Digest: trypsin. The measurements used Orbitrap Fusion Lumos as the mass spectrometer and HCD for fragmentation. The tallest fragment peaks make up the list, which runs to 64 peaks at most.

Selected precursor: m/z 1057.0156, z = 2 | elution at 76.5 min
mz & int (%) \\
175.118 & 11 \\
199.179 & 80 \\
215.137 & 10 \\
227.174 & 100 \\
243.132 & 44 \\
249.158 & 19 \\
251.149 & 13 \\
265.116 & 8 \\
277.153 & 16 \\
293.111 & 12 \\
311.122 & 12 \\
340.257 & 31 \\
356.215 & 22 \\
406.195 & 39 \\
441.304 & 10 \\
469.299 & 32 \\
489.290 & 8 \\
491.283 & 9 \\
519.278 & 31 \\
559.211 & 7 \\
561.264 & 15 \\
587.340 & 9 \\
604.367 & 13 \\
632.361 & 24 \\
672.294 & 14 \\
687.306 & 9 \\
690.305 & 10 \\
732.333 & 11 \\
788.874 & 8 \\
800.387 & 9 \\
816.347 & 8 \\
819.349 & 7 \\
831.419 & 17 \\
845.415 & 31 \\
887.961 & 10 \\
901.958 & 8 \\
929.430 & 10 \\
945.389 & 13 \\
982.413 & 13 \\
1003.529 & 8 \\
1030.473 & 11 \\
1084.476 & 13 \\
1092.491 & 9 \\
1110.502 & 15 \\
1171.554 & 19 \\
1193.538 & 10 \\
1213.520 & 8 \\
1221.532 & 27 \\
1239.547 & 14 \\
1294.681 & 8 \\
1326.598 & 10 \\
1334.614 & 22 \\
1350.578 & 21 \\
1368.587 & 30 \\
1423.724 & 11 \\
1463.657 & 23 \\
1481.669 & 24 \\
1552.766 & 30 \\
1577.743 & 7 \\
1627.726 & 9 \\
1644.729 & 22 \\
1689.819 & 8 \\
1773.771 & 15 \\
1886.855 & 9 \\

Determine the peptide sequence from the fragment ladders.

Charge 2+ and m/z 1057.0156 put the neutral mass of the precursor at 2112.017 Da.

y ladder from the C-terminus, baseline water + proton = 19.018:
y2 311.122: +292.104 = a gap consistent with E + Y
y4 561.264: +250.142 = a gap consistent with H + L/I
y5 690.305: +129.041 = E
y6 819.349: +129.044 = E
y7 982.413: +163.064 = Y
y8 1110.502: +128.089 = K
y9 1239.547: +129.045 = E
y10 1368.587: +129.040 = E
y11 1481.669: +113.082 = L/I
y12 1644.729: +163.060 = Y
y13 1773.771: +129.042 = E
y14 1886.855: +113.084 = L/I
Taking the last y ion from MH+ leaves 226.17 = a gap consistent with L/I + L/I

b series read N-terminus first; origin at a proton (1.007):
b2 227.174: +226.167 = a gap consistent with L/I + L/I
b3 340.257: +113.083 = L/I
b4 469.299: +129.042 = E
b5 632.361: +163.062 = Y
b? 1003.529: +371.168 = an unassigned stretch
b? 1294.681: +291.152 = a gap consistent with K + Y
b? 1423.724: +129.043 = E
b? 1552.766: +129.042 = E
b? 1689.819: +137.053 = H
Interval from the last b ion to the full peptide (MH+ less H2O): 405.19 = an unassigned stretch

The complement of y 311.122 lies 113.09 from b 1689.819: L/I

From these steps alone: {226.167}LEYLEEKYEEHL{292.104}. L is written for L/I.

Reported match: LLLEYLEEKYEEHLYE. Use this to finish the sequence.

LL weighs 226.168, for the gap of 226.167.
YE weighs 292.106, for the gap of 292.104.
Total: 2112.030 Da calculated, 2112.017 Da from the precursor.

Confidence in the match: near certain
Matched peaks: [(227.174, "b2"), (199.179, "a2"), (243.132, "int. LE"), (406.195, "y3-H2O"), (469.299, "b4"), (845.415, "b13²⁺"), (340.257, "b3"), (519.278, "int. LLEY"), (1552.766, "b12"), (1368.587, "y10"), (1221.532, "y9-H2O"), (1481.669, "y11"), (632.361, "b5"), (1463.657, "y11-H2O"), (1644.729, "y12"), (356.215, "int. LLE"), (1350.578, "y10-H2O"), (249.158, "int. YL-CO"), (277.153, "int. YL"), (561.264, "y4"), (1110.502, "y8"), (1773.771, "y13"), (1239.547, "y9"), (672.294, "y5-H2O"), (251.149, "int. HL"), (982.413, "y7"), (604.367, "a5"), (293.111, "y2-H2O"), (311.122, "y2"), (732.333, "y11-H2O²⁺"), (1423.724, "b11"), (215.137, "int. LE-CO"), (441.304, "a4"), (690.305, "y5"), (1886.855, "y14"), (1092.491, "y8-H2O"), (1003.529, "b8"), (1689.819, "b13"), (901.958, "b14²⁺"), (1294.681, "b10"), (819.349, "y6"), (559.211, "int. YEEH")]